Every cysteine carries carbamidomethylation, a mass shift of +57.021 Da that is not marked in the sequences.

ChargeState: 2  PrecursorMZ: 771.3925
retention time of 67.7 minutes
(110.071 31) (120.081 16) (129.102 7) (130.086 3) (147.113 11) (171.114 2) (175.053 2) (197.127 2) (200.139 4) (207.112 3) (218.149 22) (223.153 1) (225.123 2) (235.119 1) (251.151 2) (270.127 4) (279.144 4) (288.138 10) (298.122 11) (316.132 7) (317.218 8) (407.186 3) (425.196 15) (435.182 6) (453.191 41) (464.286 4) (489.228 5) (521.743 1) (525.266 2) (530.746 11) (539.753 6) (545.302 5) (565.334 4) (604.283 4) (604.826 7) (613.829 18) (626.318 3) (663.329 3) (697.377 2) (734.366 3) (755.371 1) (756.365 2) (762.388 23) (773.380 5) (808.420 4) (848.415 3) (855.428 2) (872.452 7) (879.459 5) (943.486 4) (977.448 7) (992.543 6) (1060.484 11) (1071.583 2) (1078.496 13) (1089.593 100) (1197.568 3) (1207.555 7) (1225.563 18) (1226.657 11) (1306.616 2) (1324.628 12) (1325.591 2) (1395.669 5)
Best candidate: (+42.01)-CLHPLANETFVAK [99%]
Formula: C69H108N18O20S | Mass error: -0.2 ppm | From protein: Four and a half LIM domains protein 1 (FHL1, Q13642) | Location: 71-83 | Measured neutral mass: 1540.770 Da | Residues the ladder does not order: C1-L2
Assigned peaks:
* 110.071 = imm H
* 120.081 = imm F
* 129.102 = y1-18
* 130.086 = y1-17
* 147.113 = y1
* 171.114 = internal VA
* 175.053 = a1
* 200.139 = y2-18
* 218.149 = y2
* 223.153 = internal LH-28
* 235.119 = internal HP
* 251.151 = internal LH
* 288.138 = a2
* 298.122 = b2-18
* 316.132 = b2
* 317.218 = y3
* 425.196 = a3
* 435.182 = b3-18
* 453.191 = b3
* 464.286 = y4
* 489.228 = b8^2
* 525.266 = internal PLANE
* 530.746 = b9-18^2
* 539.753 = b9^2
* 545.302 = y10^2
* 565.334 = y5
* 604.283 = b10-18^2
* 604.826 = y11-18^2
* 613.829 = y11^2
* 626.318 = internal PLANET
* 663.329 = b5
* 734.366 = b6
* 762.388 = p-18^2
* 808.420 = y7
* 848.415 = b7
* 879.459 = y8
* 977.448 = b8
* 992.543 = y9
* 1060.484 = b9-18
* 1071.583 = y10-18
* 1078.496 = b9
* 1089.593 = y10
* 1197.568 = a10
* 1207.555 = b10-18
* 1225.563 = b10
* 1226.657 = y11
* 1306.616 = b11-18
* 1324.628 = b11
* 1395.669 = b12

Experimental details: Sample: Homo sapiens. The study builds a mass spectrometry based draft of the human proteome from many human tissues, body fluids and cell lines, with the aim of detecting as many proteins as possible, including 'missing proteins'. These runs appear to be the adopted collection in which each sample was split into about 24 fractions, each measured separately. The digestion used trypsin. Fragmentation type: HCD.